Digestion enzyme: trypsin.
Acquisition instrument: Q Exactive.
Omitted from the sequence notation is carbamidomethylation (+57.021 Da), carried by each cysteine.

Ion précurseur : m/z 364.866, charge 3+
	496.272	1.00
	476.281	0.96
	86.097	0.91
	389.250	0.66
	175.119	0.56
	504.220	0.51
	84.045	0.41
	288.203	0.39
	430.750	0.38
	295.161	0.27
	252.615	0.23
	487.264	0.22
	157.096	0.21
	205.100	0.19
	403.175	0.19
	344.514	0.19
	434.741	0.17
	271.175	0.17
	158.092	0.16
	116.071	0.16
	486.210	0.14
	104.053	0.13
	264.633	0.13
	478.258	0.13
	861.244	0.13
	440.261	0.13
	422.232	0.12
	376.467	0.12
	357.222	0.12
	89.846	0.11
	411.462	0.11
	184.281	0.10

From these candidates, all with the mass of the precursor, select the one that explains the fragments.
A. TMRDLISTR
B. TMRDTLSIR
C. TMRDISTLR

TMRDISTLR (C). In terms of matched b and y ions, the counts are 6 for A, 6 for B and 8 for C.

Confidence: very high
Assignments: 86.097 is Imm-L/I; 104.053 is Imm-M; 158.092 is y1-NH3; 175.119 is y1; 205.100 is a2; 252.615 is b4++; 271.175 is y2-NH3; 288.203 is y2; 389.250 is y3; 403.175 is int MRD; 422.232 is y7-NH3++; 430.750 is y7++; 476.281 is y4; 486.210 is b4-H2O; 487.264 is y8-H2O++; 496.272 is y8++; 504.220 is b4